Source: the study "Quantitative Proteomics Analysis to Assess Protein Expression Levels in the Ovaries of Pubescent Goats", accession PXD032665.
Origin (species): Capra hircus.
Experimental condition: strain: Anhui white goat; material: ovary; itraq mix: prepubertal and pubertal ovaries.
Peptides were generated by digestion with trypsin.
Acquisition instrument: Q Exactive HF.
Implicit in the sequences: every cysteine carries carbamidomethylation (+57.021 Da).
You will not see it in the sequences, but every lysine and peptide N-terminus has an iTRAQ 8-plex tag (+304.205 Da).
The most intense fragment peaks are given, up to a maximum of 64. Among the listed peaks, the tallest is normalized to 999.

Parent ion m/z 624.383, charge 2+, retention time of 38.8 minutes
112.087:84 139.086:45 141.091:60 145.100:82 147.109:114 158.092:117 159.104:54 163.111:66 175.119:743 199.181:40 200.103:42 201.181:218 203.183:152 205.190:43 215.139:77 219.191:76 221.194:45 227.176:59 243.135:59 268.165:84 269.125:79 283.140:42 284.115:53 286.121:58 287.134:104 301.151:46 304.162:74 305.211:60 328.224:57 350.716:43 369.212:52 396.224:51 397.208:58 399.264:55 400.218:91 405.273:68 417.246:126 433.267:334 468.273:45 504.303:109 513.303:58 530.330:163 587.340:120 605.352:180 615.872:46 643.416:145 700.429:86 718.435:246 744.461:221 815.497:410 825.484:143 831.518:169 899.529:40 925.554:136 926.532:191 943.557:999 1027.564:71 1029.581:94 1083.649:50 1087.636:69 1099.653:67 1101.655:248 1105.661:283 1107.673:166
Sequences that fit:
* QATLLLER: confident, 99%
Modified residues: only the fixed ones; Intensity explained: 49%
Fragment ions: 112.087 immonium R-NH3, 158.092 y1-NH3+, 175.119 y1+, 199.181 int(LL-CO), 215.139 int(TL), 227.176 int(LL), 243.135 int(LE), 287.134 y2-NH3+, 304.162 y2+, 305.211 intact tag, 328.224 int(TLL), 400.218 y3-NH3+, 405.273 a1+, 417.246 y3+, 433.267 b1+, 504.303 b2+, 513.303 y4-NH3+, 530.330 y4+, 587.340 b3-H2O+, 605.352 b3+, 615.872 parent-NH3++, 643.416 y5+, 700.429 b4-H2O+, 718.435 b4+, 744.461 y6+, 815.497 y7+, 831.518 b5+